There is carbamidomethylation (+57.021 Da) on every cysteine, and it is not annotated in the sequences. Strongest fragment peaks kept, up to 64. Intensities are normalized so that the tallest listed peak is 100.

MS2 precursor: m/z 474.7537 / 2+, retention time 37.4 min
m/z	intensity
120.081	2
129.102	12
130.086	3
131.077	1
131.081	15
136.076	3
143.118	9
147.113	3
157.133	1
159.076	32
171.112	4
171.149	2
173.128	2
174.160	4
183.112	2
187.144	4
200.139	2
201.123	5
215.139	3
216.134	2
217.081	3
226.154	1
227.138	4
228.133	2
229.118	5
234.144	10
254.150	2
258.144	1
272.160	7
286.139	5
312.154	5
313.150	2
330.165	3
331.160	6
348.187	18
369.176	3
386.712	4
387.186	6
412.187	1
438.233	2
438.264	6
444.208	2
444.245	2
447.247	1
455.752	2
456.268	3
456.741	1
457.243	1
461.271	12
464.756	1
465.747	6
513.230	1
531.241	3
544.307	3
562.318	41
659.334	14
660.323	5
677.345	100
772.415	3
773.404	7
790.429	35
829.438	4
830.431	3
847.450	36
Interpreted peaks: y1-H2O = 129.102 | y1-NH3 = 130.086 | a2 = 131.081 | internal GL-CO = 143.118 | y1 = 147.113 | b2 = 159.076 | internal GL = 171.112 | internal TL-CO = 187.144 | internal LN-CO = 200.139 | internal LD-CO = 201.123 | internal TL = 215.139 | y2-H2O = 216.134 | internal DT = 217.081 | internal LN = 228.133 | internal LD = 229.118 | y2 = 234.144 | b3-H2O = 254.150 | b3 = 272.160 | internal GLD = 286.139 | internal LDT-H2O = 312.154 | internal LDT = 330.165 | y3-NH3 = 331.160 | y3 = 348.187 | b4-H2O = 369.176 | y7-H2O++ = 386.712 | b4 = 387.186 | internal DTLN = 444.208 | y4-NH3 = 444.245 | y4 = 461.271 | precursor-H2O++ = 465.747 | y5-H2O = 544.307 | y5 = 562.318 | y6-H2O = 659.334 | y6-NH3 = 660.323 | y6 = 677.345 | y7-H2O = 772.415 | y7-NH3 = 773.404 | y7 = 790.429 | y8-H2O = 829.438 | y8-NH3 = 830.431 | y8 = 847.450
Peptide matches: {"TGLDTLNSK": 0.99}
Theoretical neutral mass: 947.4924 Da; Error: +0.5 ppm; Share of listed intensity explained: 90%; Bonds covered: 8 of 8; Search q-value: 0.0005; Residues whose order the peaks leave open: none

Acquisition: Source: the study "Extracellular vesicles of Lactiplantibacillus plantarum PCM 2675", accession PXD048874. Experimental condition: organism: Lactiplantibacillus plantarum; strain: PCM 2675; material: extracellular vesicles; medium: MRS agar. Digestion enzyme: trypsin. Instrument for these spectra: Q Exactive HF.